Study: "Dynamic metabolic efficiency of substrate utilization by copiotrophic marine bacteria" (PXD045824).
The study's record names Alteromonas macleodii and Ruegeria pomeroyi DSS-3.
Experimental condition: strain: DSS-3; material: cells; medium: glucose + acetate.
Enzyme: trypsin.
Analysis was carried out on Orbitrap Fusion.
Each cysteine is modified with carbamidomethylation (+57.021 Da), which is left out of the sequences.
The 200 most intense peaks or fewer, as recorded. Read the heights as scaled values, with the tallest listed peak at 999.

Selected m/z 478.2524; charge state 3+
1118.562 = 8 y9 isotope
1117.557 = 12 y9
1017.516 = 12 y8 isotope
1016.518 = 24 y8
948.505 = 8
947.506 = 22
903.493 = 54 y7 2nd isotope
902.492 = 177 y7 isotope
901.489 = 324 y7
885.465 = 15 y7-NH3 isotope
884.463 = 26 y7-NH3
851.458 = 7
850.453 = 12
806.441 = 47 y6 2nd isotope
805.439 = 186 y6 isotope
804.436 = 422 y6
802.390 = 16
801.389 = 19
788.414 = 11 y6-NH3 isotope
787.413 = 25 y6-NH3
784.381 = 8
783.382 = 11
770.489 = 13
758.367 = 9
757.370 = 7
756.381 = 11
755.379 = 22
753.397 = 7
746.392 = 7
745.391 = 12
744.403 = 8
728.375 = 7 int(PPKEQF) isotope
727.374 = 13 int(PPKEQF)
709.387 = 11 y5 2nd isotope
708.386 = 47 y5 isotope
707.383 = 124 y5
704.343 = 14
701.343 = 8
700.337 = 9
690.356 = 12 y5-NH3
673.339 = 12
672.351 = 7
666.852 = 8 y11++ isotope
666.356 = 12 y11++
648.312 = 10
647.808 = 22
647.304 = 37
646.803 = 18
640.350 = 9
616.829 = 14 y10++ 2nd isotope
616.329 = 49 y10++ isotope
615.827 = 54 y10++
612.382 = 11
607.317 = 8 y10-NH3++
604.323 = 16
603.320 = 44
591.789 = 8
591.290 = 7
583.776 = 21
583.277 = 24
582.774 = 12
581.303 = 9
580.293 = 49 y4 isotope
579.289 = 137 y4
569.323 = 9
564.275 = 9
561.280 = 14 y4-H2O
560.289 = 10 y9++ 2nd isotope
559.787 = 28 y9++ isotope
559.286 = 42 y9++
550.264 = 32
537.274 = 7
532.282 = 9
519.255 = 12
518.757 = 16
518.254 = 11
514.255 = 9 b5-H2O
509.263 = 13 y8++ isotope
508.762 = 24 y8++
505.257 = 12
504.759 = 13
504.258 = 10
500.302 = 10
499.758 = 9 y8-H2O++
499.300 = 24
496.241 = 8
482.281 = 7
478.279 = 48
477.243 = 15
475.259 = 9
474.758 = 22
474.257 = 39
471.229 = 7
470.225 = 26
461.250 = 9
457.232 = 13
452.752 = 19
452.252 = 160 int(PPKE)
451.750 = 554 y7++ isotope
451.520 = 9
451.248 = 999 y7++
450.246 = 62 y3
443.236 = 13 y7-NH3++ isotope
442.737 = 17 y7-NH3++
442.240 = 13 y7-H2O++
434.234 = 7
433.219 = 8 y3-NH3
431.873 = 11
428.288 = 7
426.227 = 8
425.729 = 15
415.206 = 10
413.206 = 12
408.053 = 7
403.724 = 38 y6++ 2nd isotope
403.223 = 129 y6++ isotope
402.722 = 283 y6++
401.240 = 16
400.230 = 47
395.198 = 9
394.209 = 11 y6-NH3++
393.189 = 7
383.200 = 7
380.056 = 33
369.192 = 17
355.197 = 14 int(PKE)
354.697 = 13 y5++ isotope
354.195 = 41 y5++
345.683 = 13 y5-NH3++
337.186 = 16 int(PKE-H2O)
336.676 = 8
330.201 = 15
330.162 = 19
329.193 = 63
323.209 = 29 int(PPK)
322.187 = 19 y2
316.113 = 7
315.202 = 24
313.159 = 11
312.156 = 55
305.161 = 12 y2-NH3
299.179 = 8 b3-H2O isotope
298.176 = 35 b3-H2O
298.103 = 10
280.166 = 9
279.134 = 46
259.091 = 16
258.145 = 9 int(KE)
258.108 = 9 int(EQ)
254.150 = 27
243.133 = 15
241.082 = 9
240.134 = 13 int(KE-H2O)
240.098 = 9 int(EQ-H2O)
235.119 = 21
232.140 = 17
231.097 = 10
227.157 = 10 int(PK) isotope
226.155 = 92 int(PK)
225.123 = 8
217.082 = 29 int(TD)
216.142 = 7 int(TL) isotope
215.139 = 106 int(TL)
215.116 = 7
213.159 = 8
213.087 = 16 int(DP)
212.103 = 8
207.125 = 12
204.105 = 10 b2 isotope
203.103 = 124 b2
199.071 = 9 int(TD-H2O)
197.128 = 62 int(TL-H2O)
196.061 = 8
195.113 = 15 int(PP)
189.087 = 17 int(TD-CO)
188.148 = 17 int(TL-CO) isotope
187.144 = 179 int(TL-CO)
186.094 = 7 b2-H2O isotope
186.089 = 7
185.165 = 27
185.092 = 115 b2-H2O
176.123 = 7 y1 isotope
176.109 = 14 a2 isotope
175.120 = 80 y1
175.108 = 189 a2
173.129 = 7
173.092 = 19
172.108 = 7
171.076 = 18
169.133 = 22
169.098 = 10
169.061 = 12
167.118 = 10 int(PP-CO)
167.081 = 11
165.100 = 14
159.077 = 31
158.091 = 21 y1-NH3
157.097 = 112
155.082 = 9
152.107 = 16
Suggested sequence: TTLTDPPKEQFR (prob. 99%)
Modified residues: none; Chemical formula: C63H101N17O21; Calculated monoisotopic mass: 1431.7358 Da; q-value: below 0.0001; Protein match: Glutamate/glutamine/aspartate/asparagine ABC transporter, permease protein (SPO0520, Q5LW23); Location: 2-13; Species: Ruegeria pomeroyi; Precursor neutral mass: 1431.735 Da